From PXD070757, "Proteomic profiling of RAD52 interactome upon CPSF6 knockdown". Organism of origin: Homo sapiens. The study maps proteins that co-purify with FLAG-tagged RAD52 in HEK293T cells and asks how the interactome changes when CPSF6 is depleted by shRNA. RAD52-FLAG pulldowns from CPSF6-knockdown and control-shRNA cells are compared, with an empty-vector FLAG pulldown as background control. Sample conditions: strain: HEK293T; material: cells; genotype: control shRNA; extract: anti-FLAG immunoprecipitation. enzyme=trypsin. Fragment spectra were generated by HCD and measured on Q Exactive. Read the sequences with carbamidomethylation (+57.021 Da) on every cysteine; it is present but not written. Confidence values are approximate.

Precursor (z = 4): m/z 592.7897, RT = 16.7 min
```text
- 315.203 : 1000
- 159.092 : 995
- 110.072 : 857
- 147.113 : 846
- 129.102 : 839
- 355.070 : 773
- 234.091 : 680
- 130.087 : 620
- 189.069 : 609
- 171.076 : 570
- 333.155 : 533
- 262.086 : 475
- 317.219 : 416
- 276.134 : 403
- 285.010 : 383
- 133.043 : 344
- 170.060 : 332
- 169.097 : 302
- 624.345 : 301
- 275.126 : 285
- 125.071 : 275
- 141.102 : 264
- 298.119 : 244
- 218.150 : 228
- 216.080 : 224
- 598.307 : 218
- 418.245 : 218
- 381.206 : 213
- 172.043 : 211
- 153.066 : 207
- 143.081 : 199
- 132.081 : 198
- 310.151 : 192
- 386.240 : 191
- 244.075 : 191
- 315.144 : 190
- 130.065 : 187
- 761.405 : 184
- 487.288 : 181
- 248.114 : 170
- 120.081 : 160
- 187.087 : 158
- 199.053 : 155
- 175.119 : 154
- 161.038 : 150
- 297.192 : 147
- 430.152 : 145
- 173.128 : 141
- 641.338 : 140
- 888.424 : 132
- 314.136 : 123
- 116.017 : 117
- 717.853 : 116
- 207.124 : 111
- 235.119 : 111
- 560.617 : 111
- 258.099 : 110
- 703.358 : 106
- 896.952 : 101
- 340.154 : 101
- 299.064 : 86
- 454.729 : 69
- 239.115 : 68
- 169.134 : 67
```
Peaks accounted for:
y1	147.113
y2	218.150
y3	315.203
y4	386.240
y5	487.288
y6	624.345
y7	761.405
y7(2+)	381.206
y16(3+)	560.617
y17(3+)	598.307
b2	262.086
y1-18	129.102
y1-17	130.087
y3-18	297.192
b2-18	244.075
b3-18	430.152
a1	133.043
a2	234.091
PA-28 internal	141.102
PA internal	169.097
PH-28 internal	207.124
PH internal	235.119
HT internal	239.115
HH internal	275.126
HTA internal	310.151
ESP internal	314.136
WQ internal	315.144
H immonium	110.072
W immonium	159.092
Matches:
1. CTWQLGRPASESPHHHTAPAK, secure, 99%
Modifications: only the fixed ones
Chemical formula: C102H154N34O30S
Monoisotopic mass: 2367.1291 Da
Error: +0.3 ppm
Explained intensity: 56%
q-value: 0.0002
From protein: Cystathionine beta-synthase (CBS, P35520)
Protein's organism: Homo sapiens